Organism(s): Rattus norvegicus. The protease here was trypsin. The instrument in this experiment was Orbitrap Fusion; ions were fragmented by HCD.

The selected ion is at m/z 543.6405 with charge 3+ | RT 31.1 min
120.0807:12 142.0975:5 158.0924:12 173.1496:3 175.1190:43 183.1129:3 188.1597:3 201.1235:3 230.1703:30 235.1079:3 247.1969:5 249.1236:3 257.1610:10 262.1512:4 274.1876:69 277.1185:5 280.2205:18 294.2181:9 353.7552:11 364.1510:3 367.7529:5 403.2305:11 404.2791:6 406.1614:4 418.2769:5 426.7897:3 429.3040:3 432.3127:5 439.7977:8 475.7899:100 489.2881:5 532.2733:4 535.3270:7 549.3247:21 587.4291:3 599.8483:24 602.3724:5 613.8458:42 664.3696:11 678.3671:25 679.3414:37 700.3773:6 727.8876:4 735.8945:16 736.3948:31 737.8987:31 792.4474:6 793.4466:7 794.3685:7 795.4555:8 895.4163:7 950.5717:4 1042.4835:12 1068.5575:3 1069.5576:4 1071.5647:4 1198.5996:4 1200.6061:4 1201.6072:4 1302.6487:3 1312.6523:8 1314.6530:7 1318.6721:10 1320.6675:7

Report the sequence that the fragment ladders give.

The precursor at m/z 543.6405, charge 3+, has a neutral mass of 1627.900 Da.

The y ions, taken from the C-terminus, build up from water plus a proton (19.018):
y1 175.1190: +156.1012 = R
y2 274.1876: +99.0686 = V
y3 403.2305: +129.0429 = E
y4 532.2733: +129.0428 = E
y5 679.3414: +147.0681 = F
y6 794.3685: +115.0271 = D
y7 895.4163: +101.0478 = T
y8 1042.4835: +147.0672 = F
The gap from the last y ion to the whole peptide (MH+) is 586.42, which corresponds to K(+229.16) with the terminal +229.16

Reading the b ions from the N-terminus, with a proton (1.007) as the start:
b1 587.4291: +586.4218 = K(+229.16) with the terminal +229.16
b ion 950.5717: +363.1426 = a gap that this step does not resolve

Spectrum assigned to [TMT6plex]-K[TMT6plex]FTDFEEVR (calc. 1627.898 Da).

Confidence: 0.99
Labelled peaks: 175.1190 y1, 274.1876 y2, 403.2305 y3, 532.2733 y4, 679.3414 y5, 794.3685 y6, 895.4163 y7, 1042.4835 y8, 587.4291 b1, 294.2181 b1^2, 367.7529 b2^2, 418.2769 b3^2, 950.5717 b4, 475.7899 b4^2, 549.3247 b5^2, 613.8458 b6^2, 678.3671 b7^2, 158.0924 y1-NH3, 257.1610 y2-NH3, 249.1236 int(FT), 277.1185 int(FE), 364.1510 int(FTD), 406.1614 int(FEE), 120.0807 immonium F, 230.1703 cleaved tag